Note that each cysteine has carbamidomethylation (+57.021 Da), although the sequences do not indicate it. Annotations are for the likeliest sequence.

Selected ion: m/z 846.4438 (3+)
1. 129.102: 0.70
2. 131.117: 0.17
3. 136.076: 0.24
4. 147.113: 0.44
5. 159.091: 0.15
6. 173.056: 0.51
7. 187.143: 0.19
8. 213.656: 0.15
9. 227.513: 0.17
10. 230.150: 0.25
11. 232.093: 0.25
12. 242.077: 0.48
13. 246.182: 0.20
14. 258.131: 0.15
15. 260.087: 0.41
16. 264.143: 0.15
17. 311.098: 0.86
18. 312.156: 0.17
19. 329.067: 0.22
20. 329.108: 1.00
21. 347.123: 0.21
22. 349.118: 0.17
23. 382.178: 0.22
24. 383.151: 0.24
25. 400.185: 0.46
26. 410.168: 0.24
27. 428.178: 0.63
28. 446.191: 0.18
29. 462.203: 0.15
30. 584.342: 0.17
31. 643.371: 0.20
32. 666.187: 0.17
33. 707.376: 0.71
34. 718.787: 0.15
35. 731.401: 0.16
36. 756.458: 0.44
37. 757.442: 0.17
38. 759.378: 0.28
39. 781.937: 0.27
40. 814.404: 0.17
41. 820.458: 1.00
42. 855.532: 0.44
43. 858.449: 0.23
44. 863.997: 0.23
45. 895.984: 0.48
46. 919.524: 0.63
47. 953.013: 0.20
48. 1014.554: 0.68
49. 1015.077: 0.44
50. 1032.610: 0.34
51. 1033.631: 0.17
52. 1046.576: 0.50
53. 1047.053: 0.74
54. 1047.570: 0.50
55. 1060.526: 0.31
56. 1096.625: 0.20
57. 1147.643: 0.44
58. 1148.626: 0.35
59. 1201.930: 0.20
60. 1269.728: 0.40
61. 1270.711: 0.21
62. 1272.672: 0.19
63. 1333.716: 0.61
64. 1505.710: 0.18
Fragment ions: 147.113 y1+, 246.182 y2+, 707.376 y6+, 820.458 y7+, 919.524 y8+, 1032.610 y9+, 1147.643 y10+, 1333.716 y11+, 731.401 y12++, 781.937 y13++, 895.984 y15++, 1046.576 y18++, 173.056 b2+, 260.087 b3+, 347.123 b4+, 446.191 b5+, 1505.710 b14+, 129.102 y1-H2O+, 756.458 y7-CH4SO+, 855.532 y8-CH4SO+, 242.077 b3-H2O+, 329.108 b4-H2O+, 428.178 b5-H2O+, 232.093 a3+, 230.150 internal-TK, 349.118 internal-SNM[+15.9949], 462.203 internal-LSNM[+15.9949], 159.091 immonium W
Likeliest peptide: N[+0.9840]GSSVSTILDTKWDIVLSNM[+15.9949]LVK
Certainty: 98%
PTMs: deamidation on N1 and oxidation on M20 | Elemental formula: C111H185N27O38S | Theoretical neutral mass: 2536.3095 Da | Protein: MICOS complex subunit MIC10 (MIC10, Q96VH5) | Position in protein: 22-44 | Organism: Saccharomyces cerevisiae | Precursor neutral mass: 2536.310 Da

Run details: The material is from Saccharomyces cerevisiae. Mitochondria solubilised in digitonin for blue-native PAGE slices, or in Laemmli buffer for SDS-PAGE sections; in-gel tryptic digestion; nano-LC C18 reversed phase; Orbitrap Exploris 480, positive mode, data-dependent HCD MS/MS, label-free. The sample: material: mitochondria. Protein digestion was performed with trypsin. Measurements were performed with Orbitrap Exploris 480 as the instrument.